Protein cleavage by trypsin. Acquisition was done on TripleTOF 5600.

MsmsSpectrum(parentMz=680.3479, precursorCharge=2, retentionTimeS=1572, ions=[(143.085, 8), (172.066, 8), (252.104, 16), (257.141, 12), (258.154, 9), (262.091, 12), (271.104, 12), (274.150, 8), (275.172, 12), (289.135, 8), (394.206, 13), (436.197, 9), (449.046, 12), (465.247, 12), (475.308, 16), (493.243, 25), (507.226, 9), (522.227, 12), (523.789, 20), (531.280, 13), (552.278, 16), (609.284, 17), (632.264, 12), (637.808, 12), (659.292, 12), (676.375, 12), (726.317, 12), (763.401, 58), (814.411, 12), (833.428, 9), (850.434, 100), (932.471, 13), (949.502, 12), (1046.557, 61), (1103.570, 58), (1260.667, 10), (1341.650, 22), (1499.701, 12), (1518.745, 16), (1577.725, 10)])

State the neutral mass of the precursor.
The value is 1358.681 Da, the product of (m/z − 1.00728) and 2.

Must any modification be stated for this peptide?
No modification to report.

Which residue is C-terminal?
Lysine, symbol K.

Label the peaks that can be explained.
y2 +QK	275.172
y6	676.375
y7 +S	763.401
y8 +S	850.434
y9 +V	949.502
y10 +P	1046.557
y10^2	523.789
y11 +G	1103.570
b2 +AA	143.085
y9-NH3	932.471
b6-NH3	493.243

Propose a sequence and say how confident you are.
- AANGPVSSSNSLQK 99%

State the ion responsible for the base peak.
m/z 850.434 is assigned as y8, that is, the last 8 residues (SSSNSLQK), charge 1+.

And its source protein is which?
Uncharacterized protein (At3g45630, A0A654FD35), residues 346 to 359 (shared; other genes: 1).

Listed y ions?
y2, y6, y7, y8, y9, y10 and y11.